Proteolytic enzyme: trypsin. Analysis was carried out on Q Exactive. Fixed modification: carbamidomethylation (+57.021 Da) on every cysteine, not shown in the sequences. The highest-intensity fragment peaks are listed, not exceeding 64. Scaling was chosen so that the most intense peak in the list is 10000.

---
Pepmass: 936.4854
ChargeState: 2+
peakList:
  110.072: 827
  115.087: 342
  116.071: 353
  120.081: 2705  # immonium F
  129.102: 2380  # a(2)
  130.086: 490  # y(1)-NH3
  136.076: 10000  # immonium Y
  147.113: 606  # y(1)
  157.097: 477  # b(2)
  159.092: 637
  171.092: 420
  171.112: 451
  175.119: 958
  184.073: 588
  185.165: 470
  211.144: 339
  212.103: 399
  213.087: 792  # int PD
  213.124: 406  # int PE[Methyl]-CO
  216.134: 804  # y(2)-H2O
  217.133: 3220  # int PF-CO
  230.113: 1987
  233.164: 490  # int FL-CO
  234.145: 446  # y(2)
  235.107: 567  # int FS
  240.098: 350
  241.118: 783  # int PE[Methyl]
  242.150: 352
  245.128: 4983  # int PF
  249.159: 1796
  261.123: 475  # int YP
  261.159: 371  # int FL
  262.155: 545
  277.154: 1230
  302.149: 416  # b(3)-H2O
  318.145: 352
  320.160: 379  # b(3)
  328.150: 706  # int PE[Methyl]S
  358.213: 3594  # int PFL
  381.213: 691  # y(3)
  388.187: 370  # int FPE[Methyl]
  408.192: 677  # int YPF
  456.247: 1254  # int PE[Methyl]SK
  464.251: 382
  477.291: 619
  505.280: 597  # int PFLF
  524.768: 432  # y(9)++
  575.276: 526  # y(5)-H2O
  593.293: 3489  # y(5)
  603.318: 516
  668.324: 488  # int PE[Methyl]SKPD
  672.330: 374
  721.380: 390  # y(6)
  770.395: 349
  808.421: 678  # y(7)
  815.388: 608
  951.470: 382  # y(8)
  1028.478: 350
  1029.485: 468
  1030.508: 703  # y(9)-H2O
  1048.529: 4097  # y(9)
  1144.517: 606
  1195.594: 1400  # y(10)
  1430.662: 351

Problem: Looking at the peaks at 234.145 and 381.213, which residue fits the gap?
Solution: Between the peaks lies a gap of 147.068, matching phenylalanine (F), for which the residue mass is 147.068.

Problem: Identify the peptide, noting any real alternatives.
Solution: GVYPFLFPE[Methyl]SKPDFSK (fairly confident, 90%)

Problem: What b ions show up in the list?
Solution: b2 and b3.

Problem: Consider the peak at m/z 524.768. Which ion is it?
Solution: m/z 524.768: y(9)++, the last 9 residues (PESKPDFSK), charge 2+.

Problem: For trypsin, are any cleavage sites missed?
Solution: The peptide contains none.